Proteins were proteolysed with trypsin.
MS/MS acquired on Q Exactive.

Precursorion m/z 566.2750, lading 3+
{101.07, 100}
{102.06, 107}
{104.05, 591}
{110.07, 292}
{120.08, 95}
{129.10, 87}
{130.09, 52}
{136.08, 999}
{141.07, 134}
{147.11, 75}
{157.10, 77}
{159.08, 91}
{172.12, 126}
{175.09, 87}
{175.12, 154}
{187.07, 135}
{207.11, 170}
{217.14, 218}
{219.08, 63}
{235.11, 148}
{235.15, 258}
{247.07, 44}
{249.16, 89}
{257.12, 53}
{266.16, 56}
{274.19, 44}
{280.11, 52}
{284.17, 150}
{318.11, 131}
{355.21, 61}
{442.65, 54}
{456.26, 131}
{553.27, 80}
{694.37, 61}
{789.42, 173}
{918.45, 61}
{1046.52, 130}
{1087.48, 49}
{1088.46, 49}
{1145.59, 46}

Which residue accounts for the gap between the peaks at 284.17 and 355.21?
The observed gap, 71.04, agrees with the residue mass of alanine (A), 71.04.

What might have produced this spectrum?
ADMAYVGAEGYLTAHK
Estimated probability: 0.99

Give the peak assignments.
102.06 -> E immonium | 104.05 -> M immonium | 110.07 -> H immonium | 129.10 -> y1-H2O | 130.09 -> y1-NH3 | 136.08 -> Y immonium | 147.11 -> y1 | 157.10 -> int. VG | 159.08 -> a2 | 187.07 -> b2 | 207.11 -> int. AY-CO | 219.08 -> int. DM-CO | 235.11 -> int. AY | 247.07 -> int. DM | 266.16 -> y2-H2O | 284.17 -> y2 | 318.11 -> b3 | 355.21 -> y3 | 456.26 -> y4 | 789.42 -> y7 | 1046.52 -> y10 | 1145.59 -> y11

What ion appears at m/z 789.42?
The peak at m/z 789.42 comes from y7, that is, the last 7 residues (GYLTAHK), charge 1+.

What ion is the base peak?
m/z: 136.08 | Ion: Y immonium | Description: the immonium ion of tyrosine

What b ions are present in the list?
b2 and b3.

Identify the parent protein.
Phosphate/phosphite/phosphonate ABC transporter, periplasmic binding protein (HMPREF9195_00024, A0AA87TFY4, Treponema medium), residues 98 to 113.